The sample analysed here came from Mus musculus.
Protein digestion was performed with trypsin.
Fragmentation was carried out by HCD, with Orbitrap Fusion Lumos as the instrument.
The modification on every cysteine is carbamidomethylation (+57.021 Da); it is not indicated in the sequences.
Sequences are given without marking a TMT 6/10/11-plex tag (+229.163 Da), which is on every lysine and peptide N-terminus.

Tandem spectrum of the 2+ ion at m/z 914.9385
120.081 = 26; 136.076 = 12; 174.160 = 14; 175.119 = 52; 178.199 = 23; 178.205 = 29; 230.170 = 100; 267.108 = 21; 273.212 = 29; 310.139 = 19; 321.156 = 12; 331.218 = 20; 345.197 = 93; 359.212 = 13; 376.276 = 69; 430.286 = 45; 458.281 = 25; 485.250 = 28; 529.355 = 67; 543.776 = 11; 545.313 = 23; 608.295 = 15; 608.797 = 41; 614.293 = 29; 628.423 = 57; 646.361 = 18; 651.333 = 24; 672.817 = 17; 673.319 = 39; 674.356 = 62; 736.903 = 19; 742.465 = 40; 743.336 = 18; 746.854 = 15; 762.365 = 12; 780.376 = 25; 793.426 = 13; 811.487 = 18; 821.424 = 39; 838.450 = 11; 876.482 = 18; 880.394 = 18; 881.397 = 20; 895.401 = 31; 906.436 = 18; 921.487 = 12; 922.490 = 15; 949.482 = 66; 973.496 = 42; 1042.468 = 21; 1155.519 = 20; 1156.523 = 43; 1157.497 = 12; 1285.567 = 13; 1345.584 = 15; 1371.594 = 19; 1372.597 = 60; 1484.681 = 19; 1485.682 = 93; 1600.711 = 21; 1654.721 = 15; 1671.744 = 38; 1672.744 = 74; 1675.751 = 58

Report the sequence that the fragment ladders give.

Precursor m/z = 914.9385, charge = 2+, neutral mass = 1827.862 Da.

The y series is read from the C-terminus and starts from water plus a proton (19.018):
y1 175.119: +156.101 = R
y3 485.250: +310.131 = a gap (could be F + Y, in either order)
y4 614.293: +129.043 = E
y5 743.336: +129.043 = E
y6 880.394: +137.058 = H
y8 1155.519: +275.125 = a gap (could be F + Q, in either order)
y10 1371.594: +216.075 = a gap (could be D + T, or E + S, in either order)
y11 1484.681: +113.087 = L/I
From the last y ion to the whole peptide (MH+): 344.19 = D with the terminal +229.16

With a proton (1.007) as the starting point, the b ladder from the N-terminus reads:
b1 345.197: +344.190 = D with the terminal +229.16
b2 458.281: +113.084 = L/I
b3 545.313: +87.032 = S
b4 674.356: +129.043 = E
b5 821.424: +147.068 = F
b6 949.482: +128.058 = Q

That gives DLSEFQHEE(310.131 Da)R; these steps do not settle the rest. L = Leu or Ile.

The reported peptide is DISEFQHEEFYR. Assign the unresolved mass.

310.131 = FY (calculated 310.132)
Whole peptide: calculated 1827.863 Da, measured 1827.862.

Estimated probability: 99%
Ions assigned:
  175.119 y1
  485.250 y3
  614.293 y4
  743.336 y5
  880.394 y6
  1155.519 y8
  1371.594 y10
  1484.681 y11
  345.197 b1
  458.281 b2
  545.313 b3
  674.356 b4
  821.424 b5
  949.482 b6
  543.776 b7++
  608.295 b8++
  672.817 b9++
  321.156 y2-NH3
  430.286 a2
  646.361 a4
  793.426 a5
  921.487 a6
  120.081 immonium F
  136.076 immonium Y
  230.170 cleaved tag
  881.397 y6 isotope